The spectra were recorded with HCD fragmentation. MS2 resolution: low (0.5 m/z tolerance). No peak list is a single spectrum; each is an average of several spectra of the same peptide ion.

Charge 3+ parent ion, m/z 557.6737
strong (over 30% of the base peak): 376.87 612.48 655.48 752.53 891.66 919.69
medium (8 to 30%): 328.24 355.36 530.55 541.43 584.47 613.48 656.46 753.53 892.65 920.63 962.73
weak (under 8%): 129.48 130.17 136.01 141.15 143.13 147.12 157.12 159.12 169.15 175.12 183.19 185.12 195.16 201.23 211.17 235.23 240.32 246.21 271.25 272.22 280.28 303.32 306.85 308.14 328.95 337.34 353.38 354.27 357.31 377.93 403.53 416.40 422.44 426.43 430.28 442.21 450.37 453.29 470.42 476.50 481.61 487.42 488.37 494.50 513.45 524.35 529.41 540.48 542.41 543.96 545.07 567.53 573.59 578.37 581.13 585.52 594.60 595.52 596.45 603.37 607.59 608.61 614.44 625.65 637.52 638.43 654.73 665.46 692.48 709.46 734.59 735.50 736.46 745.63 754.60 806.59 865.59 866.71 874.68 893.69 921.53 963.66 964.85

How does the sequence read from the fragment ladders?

The precursor appears at m/z 557.6737 with charge 3+; its neutral mass is 1669.999 Da.

y ions: C-terminus first, starting mass water plus a proton (19.018):
y1 175.12: +156.10 = R
y2 303.32: +128.20 = K/Q
y3 416.40: +113.08 = L/I
y4 487.42: +71.02 = A
y6 655.48: +168.06 = perhaps A + P (order unknown)
y7 752.53: +97.05 = P
y8 865.59: +113.06 = L/I
y9 962.73: +97.14 = P
MH+ minus the last y ion: 708.28 = a gap, left open

b series, reading in from the N-terminus, initial value a proton (1.007):
b(n) 470.42: +469.41 = a gap, left open
b(n) 541.43: +71.01 = A
b(n) 612.48: +71.05 = A
b(n) 709.46: +96.98 = P
b(n) 806.59: +97.13 = P
b(n) 919.69: +113.10 = L/I

Together the steps give [gap 469.41]AAPPLP[gap 168.06]AL(K/Q)R, with each open stretch written as its mass. Read L as L or I.

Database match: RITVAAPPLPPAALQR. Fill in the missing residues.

469.41 Da is RITV, whose residues add up to 469.301.
168.06 Da is PA, whose residues add up to 168.090.
Peptide mass: 1669.999 Da (calculated).

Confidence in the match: firm, 99%
Peak identities:
* 612.48 = b6
* 752.53 = y7
* 376.87 = y7++
* 655.48 = y6
* 919.69 = b9
* 613.48 = b6 isotope
* 753.53 = y7 isotope
* 328.24 = y6++
* 355.36 = b7++
* 920.63 = b9 isotope
* 530.55 = y10++
* 656.46 = y6 isotope
* 541.43 = b5
* 962.73 = y9
* 175.12 = y1
* 487.42 = y4
* 963.66 = y9 isotope
* 865.59 = y8
* 542.41 = b5 isotope
* 470.42 = b4
* 806.59 = b8
* 866.71 = y8 isotope
* 709.46 = b7
* 416.40 = y3
* 303.32 = y2